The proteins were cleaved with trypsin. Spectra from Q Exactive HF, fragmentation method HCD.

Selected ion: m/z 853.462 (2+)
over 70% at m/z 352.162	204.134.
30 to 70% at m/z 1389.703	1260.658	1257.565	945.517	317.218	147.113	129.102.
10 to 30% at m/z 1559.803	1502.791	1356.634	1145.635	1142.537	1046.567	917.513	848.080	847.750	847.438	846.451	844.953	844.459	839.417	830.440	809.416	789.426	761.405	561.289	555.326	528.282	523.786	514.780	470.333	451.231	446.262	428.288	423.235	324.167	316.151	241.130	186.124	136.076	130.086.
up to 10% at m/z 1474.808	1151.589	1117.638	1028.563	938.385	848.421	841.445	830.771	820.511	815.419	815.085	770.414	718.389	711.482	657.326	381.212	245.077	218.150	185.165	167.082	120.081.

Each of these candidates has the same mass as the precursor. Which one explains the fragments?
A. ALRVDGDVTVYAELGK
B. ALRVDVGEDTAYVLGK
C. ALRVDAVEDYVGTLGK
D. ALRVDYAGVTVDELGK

D

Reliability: 0.99
Matched peaks:
129.102  y1-H2O
130.086  y1-NH3
136.076  imm. Y
147.113  y1
186.124  y2-H2O
204.134  y2
245.077  internal DE
316.151  internal TVD
317.218  y3
446.262  y4
514.780  b10-H2O 2+
523.786  b10 2+
555.326  b5
561.289  y5
718.389  b6
761.405  y7
789.426  b7
844.459  precursor-H2O 2+
844.953  precursor-NH3 2+
846.451  b8
945.517  b9
1028.563  b10-H2O
1046.567  b10
1117.638  a11
1145.635  b11
1151.589  y11
1260.658  b12
1389.703  b13
1502.791  b14
1559.803  b15